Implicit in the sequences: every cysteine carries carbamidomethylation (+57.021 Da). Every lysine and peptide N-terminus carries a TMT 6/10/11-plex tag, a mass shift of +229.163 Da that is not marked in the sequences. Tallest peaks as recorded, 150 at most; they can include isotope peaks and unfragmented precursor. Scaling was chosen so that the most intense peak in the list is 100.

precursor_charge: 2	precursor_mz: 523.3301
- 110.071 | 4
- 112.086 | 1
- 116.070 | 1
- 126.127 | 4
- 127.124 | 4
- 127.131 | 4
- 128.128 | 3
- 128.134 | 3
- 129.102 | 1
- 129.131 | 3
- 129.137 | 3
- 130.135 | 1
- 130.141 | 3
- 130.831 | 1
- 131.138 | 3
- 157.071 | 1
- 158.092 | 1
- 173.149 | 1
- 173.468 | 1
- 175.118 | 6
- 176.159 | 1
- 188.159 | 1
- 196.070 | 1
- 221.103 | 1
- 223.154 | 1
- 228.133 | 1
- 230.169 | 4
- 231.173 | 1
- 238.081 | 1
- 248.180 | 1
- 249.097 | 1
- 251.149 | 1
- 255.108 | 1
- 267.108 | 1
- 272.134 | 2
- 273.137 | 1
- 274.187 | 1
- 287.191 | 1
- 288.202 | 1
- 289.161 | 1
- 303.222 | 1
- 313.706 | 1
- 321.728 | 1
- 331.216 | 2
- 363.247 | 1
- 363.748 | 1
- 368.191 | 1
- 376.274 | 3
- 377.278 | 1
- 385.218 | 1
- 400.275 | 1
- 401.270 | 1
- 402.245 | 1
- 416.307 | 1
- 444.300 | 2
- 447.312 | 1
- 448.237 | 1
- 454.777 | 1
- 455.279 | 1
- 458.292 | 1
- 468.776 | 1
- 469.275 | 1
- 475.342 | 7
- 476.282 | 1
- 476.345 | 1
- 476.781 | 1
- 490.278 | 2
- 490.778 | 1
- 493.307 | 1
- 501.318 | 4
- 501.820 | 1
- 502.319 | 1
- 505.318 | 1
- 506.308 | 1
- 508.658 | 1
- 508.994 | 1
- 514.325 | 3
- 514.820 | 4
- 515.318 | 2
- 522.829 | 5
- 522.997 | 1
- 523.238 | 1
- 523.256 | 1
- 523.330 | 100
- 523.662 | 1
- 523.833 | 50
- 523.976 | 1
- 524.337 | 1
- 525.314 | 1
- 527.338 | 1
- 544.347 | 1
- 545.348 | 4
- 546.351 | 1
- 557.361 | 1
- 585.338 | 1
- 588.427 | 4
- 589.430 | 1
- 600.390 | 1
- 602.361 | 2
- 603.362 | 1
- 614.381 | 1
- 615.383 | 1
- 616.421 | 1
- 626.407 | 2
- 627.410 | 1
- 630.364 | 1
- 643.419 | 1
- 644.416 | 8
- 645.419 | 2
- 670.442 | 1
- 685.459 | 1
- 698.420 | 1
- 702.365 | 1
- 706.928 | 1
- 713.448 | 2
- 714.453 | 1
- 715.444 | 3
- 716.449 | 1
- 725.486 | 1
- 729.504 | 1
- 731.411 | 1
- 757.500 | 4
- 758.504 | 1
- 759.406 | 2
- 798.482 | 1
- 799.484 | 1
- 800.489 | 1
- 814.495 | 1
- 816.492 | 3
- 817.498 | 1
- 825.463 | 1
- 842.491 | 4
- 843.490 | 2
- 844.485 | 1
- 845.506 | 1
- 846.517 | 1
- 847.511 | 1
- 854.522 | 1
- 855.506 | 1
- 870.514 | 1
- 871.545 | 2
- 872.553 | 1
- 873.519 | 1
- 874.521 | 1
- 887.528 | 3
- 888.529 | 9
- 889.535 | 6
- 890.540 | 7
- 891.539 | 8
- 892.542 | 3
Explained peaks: 112.086 is Imm-R-NH3; 126.127 is reporter; 127.124 is reporter; 127.131 is reporter; 128.128 is reporter; 128.134 is reporter; 129.131 is reporter; 129.137 is reporter; 130.135 is reporter; 130.141 is reporter; 131.138 is reporter; 158.092 is y1-NH3; 175.118 is y1; 230.169 is cleaved tag; 231.173 is cleaved tag iso1; 272.134 is y2-NH3; 273.137 is y2-NH3 iso1; 289.161 is y2; 303.222 is a1; 331.216 is b1; 385.218 is y3-NH3; 402.245 is y3; 416.307 is a2; 444.300 is b2; 501.318 is y4; 502.319 is y4 iso1; 514.325 is p-H2O 2+; 514.820 is p-NH3 2+; 515.318 is p-NH3 2+ iso1; 523.330 is p 2+; 523.833 is p 2+ iso1; 524.337 is p 2+ iso2; 527.338 is b3-H2O; 545.348 is b3; 546.351 is b3 iso1; 585.338 is y5-NH3; 602.361 is y5; 603.362 is y5 iso1; 616.421 is a4; 626.407 is b4-H2O; 627.410 is b4-H2O iso1; 644.416 is b4; 645.419 is b4 iso1; 698.420 is y6-NH3; 715.444 is y6; 716.449 is y6 iso1; 729.504 is a5; 757.500 is b5; 758.504 is b5 iso1; 854.522 is b6-NH3; 871.545 is b6; 872.553 is b6 iso1
Ranking:
1. TITVINR - secure, 99%
Molecular formula: C43[13C]4H85N12[15N]O13; Calculated monoisotopic mass: 1044.6494 Da; Precursor error: -3.6 ppm; Share of listed intensity explained: 69%; Bond coverage: 6 of 6; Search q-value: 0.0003; Protein match: Methylenetetrahydrofolate dehydrogenase [NAD(+)] (CTHT_0009210, G0S093); Protein's organism: Chaetomium thermophilum; Order taken from the database: none

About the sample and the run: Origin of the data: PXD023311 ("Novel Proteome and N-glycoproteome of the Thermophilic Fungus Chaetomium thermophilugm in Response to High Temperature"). Derived from Thermochaetoides thermophila. The sample: strain: CGMCC 3.17990; material: mycelium; medium: CCM medium; time: 3 days growth; temperature: 30, 50 and 55 °C mixed in one TMT set; fraction: 7. The peptides come from proteins digested with trypsin. Spectra from Q Exactive Plus, fragmentation method HCD.